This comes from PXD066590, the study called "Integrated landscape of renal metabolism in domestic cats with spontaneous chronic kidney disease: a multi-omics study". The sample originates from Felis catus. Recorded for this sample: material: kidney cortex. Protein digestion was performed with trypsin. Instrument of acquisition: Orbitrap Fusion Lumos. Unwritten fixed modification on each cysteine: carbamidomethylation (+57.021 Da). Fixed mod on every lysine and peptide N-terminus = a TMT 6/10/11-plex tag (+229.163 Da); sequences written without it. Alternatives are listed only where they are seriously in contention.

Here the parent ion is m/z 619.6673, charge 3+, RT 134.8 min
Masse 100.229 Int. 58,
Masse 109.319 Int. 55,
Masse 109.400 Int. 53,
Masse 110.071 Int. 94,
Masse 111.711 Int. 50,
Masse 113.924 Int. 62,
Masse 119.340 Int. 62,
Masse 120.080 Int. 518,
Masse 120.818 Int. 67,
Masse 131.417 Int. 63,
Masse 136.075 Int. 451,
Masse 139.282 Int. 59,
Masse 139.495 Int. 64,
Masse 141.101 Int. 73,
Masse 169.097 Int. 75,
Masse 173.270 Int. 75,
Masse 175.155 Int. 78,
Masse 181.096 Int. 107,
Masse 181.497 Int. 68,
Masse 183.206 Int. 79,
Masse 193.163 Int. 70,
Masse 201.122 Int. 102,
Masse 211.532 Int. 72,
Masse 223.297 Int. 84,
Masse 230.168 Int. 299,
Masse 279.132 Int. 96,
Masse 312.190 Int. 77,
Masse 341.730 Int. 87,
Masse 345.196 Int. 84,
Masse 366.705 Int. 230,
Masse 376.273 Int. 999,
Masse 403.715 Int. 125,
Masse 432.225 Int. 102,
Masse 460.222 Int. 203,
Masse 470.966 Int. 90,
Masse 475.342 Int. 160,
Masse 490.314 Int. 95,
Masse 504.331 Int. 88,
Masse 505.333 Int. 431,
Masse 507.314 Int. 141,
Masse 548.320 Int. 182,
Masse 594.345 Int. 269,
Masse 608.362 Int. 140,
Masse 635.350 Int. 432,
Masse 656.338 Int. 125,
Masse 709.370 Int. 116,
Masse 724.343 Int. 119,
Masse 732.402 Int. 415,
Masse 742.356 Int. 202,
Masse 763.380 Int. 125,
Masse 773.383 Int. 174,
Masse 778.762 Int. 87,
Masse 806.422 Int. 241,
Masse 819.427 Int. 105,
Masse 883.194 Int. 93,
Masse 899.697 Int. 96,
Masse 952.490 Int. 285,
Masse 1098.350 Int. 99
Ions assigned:
376.273,y1
120.080,immonium F
136.075,immonium Y
230.168,tag ion
952.490,b6
594.345,y3
806.422,y5
742.356,b4
507.314,y2
403.715,y5^2+
724.343,b4-18
709.370,y4
345.196,b1
Leading candidate: DFYSPLVPDSMK
Probability correct: 99%
Mods: only the fixed ones
Calculated monoisotopic mass: 1855.9796 Da
Error: +0.3 ppm
Protein match: Claudin (CLDN2, A0ABI7Y4F0)
Location: 146-157
Taxon: Felis catus